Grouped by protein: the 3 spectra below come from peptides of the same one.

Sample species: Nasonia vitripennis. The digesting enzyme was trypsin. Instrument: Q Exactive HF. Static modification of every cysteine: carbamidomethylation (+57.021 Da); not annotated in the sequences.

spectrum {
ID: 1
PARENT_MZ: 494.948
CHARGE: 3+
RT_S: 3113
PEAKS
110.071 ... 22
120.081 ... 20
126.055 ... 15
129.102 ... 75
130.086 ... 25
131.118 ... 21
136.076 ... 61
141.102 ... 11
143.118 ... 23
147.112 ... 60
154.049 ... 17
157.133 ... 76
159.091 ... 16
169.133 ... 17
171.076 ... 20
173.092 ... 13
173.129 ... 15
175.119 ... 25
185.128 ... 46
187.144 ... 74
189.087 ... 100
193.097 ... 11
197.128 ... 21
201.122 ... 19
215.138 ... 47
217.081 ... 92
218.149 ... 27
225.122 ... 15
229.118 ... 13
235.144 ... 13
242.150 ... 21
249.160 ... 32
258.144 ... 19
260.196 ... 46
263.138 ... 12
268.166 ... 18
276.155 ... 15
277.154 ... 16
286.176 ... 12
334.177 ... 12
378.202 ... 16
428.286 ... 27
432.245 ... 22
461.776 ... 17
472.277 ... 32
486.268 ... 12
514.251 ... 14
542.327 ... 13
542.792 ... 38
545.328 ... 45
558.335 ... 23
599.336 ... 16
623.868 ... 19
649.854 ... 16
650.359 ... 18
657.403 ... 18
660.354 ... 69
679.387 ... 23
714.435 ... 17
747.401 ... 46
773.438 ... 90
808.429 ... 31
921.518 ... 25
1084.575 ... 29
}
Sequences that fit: {"LATIYLEHNPIAK": "very high, 99%"}
Annotated peaks: 147.11 = y1, 218.15 = y2, 428.29 = y4, 542.33 = y5, 679.39 = y6, 808.43 = y7, 921.52 = y8, 1084.58 = y9, 542.79 = y9^2+, 599.34 = y10^2+, 649.85 = y11^2+, 185.13 = b2, 286.18 = b3, 129.10 = y1-H2O, 130.09 = y1-NH3, 201.12 = y2-NH3, 268.17 = b3-H2O, 660.35 = b12-NH3^2+, 157.13 = a2, 378.20 = int TIY, 110.07 = imm H, 136.08 = imm Y, 650.36 = y11^2+ isotope

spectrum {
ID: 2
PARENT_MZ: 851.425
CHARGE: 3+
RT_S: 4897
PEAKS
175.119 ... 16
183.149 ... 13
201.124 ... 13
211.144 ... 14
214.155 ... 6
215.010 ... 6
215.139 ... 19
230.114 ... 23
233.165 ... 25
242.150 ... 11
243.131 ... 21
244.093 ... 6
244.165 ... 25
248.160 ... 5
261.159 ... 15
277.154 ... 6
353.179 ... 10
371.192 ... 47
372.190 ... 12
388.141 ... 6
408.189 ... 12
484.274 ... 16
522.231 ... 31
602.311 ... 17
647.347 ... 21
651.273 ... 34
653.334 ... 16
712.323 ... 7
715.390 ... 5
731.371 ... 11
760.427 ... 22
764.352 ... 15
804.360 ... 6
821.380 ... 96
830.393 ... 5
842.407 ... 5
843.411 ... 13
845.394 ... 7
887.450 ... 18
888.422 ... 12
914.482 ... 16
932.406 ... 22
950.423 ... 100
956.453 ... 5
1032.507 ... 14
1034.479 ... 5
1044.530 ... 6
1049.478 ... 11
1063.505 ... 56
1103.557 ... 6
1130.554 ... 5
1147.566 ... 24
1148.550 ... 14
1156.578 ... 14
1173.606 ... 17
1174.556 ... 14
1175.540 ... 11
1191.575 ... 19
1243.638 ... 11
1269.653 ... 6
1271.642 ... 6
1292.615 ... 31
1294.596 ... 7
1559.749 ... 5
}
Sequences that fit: {"LEQLYLSENGLTQIEGLENCTK": "very high, 99%"}
Annotated peaks: 248.16 = y2, 408.19 = y3, 522.23 = y4, 651.27 = y5, 764.35 = y6, 821.38 = y7, 950.42 = y8, 1063.51 = y9, 1191.58 = y10, 1292.62 = y11, 243.13 = b2, 371.19 = b3, 484.27 = b4, 647.35 = b5, 760.43 = b6, 1147.57 = b10, 804.36 = y7-NH3, 932.41 = y8-H2O, 1174.56 = y10-NH3, 1559.75 = y14-NH3, 888.42 = y16-NH3^2+, 353.18 = b3-H2O, 1243.64 = b11-NH3, 215.14 = a2, 201.12 = int LS, 214.16 = int QL-CO, 230.11 = int TQ, 242.15 = int QL, 244.09 = int EN, 277.15 = int LY

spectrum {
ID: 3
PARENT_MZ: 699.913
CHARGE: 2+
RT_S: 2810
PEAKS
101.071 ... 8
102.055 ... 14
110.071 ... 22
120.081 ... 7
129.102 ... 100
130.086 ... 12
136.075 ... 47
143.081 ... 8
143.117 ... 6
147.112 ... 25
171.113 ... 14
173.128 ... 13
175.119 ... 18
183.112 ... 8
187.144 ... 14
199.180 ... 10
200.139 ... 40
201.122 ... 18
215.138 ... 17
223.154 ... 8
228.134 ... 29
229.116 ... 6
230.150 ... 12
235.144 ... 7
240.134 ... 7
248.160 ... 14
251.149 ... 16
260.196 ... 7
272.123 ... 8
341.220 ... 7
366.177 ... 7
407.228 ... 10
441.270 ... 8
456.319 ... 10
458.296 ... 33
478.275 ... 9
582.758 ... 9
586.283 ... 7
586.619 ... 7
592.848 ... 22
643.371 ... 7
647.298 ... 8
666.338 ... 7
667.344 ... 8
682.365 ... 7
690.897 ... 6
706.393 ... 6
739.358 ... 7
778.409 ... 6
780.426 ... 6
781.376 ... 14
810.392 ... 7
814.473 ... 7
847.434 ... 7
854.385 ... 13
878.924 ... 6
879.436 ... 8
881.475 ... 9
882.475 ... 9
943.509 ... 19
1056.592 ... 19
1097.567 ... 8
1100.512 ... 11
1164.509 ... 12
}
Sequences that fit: {"LTKLENLEPLTK": "very high, 99%"}
Annotated peaks: 147.11 = y1, 248.16 = y2, 458.30 = y4, 814.47 = y7, 943.51 = y8, 1056.59 = y9, 592.85 = y10^2+, 643.37 = y11^2+, 215.14 = b2, 456.32 = b4, 129.10 = y1-H2O, 130.09 = y1-NH3, 230.15 = y2-H2O, 441.27 = y4-NH3, 187.14 = a2, 102.06 = imm E
Looks chimeric with: NIIHLDVKPENIM(ox)CQTR/3 at m/z 699.69, with 175.12 = y1, 228.13 = b2, 341.22 = b3, 478.28 = b4, 706.39 = b6, 1164.51 = y9

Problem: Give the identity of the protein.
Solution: Dynein axonemal assembly factor 1 homolog (100117790, A0A7M7H1I1).

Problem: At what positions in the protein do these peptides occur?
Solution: LTKLENLEPLTK (47-58), LEQLYLSENGLTQIEGLENCTK (213-234), LATIYLEHNPIAK (282-294).

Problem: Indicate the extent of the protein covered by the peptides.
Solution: 15% of the sequence (47 out of 318 residues).